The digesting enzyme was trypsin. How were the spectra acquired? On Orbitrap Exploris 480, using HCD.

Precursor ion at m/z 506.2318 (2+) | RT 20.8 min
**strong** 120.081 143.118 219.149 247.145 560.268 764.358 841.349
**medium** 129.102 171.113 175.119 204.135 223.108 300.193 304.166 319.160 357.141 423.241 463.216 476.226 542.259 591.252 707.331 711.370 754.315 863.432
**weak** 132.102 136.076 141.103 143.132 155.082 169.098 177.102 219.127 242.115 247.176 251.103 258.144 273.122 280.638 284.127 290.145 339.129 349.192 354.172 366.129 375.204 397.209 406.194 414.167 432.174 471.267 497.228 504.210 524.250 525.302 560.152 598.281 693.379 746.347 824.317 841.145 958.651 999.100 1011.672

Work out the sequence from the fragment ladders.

The precursor appears at m/z 506.2318 with charge 2+; its neutral mass is 1010.449 Da.

y-ion ladder, read starting at the C-terminus, from H2O plus a proton (19.018):
y1 175.119: +156.101 = R
y2 290.145: +115.026 = D
y3 476.226: +186.081 = W
y4 591.252: +115.026 = D
y5 754.315: +163.063 = Y
y6 841.349: +87.034 = S
How far from the last y ion to MH+? 170.11 = a gap (could be A + V, or G + L/I, in either order)

In the b series, reading runs from the N-terminus and begins at a proton (1.007):
b2 171.113: +170.106 = a gap (could be A + V, or G + L/I, in either order)
b3 258.144: +87.031 = S

Combined: {170.106}SYDWDR. These steps give only the mass of each gap.

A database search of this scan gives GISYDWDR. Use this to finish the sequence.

- GI: calculated 170.106, observed 170.106
Calculated mass 1010.446 Da; observed 1010.449 Da.

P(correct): 0.99
Identified fragments:
841.349: y6
143.118: a2
591.252: y4
476.226: y3
754.315: y5
171.113: b2
175.119: y1
136.076: imm. Y
258.144: b3
366.129: SYD internal
497.228: precursor-H2O++
824.317: y6-NH3
290.145: y2
273.122: y2-NH3